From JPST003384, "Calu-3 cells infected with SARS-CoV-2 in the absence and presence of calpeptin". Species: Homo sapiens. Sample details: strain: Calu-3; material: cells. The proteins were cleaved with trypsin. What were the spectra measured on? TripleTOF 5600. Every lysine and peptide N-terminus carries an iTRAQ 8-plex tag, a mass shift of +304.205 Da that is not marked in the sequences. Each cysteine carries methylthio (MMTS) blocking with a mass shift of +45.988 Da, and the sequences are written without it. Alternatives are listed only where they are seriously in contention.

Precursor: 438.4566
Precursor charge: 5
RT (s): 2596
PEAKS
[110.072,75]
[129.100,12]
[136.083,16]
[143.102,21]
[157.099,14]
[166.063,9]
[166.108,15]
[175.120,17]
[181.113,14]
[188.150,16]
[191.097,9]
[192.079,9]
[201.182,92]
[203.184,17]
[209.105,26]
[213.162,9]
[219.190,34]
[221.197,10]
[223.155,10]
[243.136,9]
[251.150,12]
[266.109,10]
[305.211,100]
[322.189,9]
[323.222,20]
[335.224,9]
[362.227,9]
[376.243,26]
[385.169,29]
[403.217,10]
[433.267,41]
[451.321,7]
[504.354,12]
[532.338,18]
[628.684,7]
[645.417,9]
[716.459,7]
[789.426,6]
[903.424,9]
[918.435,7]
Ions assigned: 451.32 -> y1 +K, 322.19 -> y5+++, 376.24 -> b1 +A, 433.27 -> b2 +G, 532.34 -> b3 +V, 645.42 -> b4 +L, 716.46 -> b5 +A, 504.35 -> a3, 110.07 -> H immonium, 305.21 -> intact tag
Match: AGVLAHLEEERDLK [90%]
Modified residues: only the fixed ones
Chemical formula: C82[13C]14H162N26[15N]2O29
Calculated mass: 2187.2473 Da
Precursor error: -0.3 ppm
Share of listed intensity explained: 39%
Bond coverage: 7 of 13